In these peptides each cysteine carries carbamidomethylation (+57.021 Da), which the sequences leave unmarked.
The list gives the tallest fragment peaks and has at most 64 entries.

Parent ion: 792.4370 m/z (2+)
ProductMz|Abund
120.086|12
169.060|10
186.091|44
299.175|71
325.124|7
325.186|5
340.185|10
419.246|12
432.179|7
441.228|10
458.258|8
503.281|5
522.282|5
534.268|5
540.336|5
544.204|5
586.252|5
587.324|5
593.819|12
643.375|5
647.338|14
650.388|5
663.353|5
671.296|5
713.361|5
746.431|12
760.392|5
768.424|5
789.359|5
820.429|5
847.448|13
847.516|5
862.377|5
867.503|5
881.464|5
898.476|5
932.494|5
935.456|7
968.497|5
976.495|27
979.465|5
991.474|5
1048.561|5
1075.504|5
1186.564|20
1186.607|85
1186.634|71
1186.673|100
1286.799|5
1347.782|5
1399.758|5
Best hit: GQLVPLETVLDMLR, 0.90
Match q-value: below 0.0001
Taxon: Homo sapiens
Precursor neutral mass: 1582.859 Da
Peak assignments: {"b2-NH3": 169.060, "b3": 299.175, "internal-PLE": 340.185, "y3": 419.246, "y4": 534.268, "y10^2+": 593.819, "y11^2+": 643.375, "y6": 746.431, "y8": 976.495, "y10": 1186.634}

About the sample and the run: Species of origin: Homo sapiens. The sample: strain: 201B7 induced pluripotent stem cell line (passage 32); material: cell lysate tryptic digest. The enzyme used for digestion was trypsin. Analysis was carried out on TripleTOF 5600.